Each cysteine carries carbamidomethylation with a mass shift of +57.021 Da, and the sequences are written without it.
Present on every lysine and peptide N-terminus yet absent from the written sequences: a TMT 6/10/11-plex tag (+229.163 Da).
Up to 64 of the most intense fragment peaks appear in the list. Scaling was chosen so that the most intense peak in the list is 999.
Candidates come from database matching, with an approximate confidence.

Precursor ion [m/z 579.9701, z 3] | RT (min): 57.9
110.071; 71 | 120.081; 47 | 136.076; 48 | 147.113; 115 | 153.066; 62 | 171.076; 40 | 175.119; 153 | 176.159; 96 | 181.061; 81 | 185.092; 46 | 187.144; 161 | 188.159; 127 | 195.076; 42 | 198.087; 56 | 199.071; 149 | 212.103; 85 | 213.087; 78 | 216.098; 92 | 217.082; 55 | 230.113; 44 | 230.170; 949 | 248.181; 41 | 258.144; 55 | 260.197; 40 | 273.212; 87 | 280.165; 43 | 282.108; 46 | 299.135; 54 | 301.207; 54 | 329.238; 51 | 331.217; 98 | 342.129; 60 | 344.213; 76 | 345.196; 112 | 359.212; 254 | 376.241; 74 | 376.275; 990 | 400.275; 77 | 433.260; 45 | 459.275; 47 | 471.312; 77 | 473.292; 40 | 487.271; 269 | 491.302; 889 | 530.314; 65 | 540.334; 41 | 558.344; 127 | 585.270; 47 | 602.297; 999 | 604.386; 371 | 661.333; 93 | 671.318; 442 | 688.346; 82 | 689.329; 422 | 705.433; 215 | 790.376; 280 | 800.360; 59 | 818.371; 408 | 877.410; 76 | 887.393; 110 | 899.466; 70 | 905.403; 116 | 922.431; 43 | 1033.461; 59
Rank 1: EQDSESQTLDK
ID confidence: 0.99
PTMs: only the fixed ones; Chemical formula: C66[13C]8H122N16[15N]2O29; Precursor error: +2.9 ppm; Cleavages seen: 10 of 10; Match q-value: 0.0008; Protein's organism: Homo sapiens; Measured neutral mass: 1736.888 Da; Residues the ladder does not order: none
Peak assignments: 376.28 y1, 491.30 y2, 604.39 y3, 705.43 y4, 359.21 b1, 487.27 b2, 602.30 b3, 689.33 b4, 818.37 b5, 905.40 b6, 1033.46 b7, 473.29 y2-H2O, 344.21 y4-H2O++, 585.27 b3-NH3, 671.32 b4-H2O, 800.36 b5-H2O, 887.39 b6-H2O, 331.22 a1, 459.28 a2, 661.33 a4, 790.38 a5, 877.41 a6, 198.09 internal SQ-H2O, 199.07 internal SE-H2O, 212.10 internal QT-H2O, 216.10 internal SQ, 217.08 internal SE, 230.11 internal QT, 230.17 intact tag

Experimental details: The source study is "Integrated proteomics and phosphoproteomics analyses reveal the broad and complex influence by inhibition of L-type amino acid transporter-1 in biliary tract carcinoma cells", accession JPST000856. Sampled organism(s): Homo sapiens. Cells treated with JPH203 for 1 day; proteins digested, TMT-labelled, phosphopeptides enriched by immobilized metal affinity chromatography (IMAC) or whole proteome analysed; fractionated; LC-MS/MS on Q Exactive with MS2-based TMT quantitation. Sample details: strain: KKU-100; material: biliary tract cancer cells; extract: whole proteome. The peptides result from digestion with trypsin. Analysis was carried out on Q Exactive.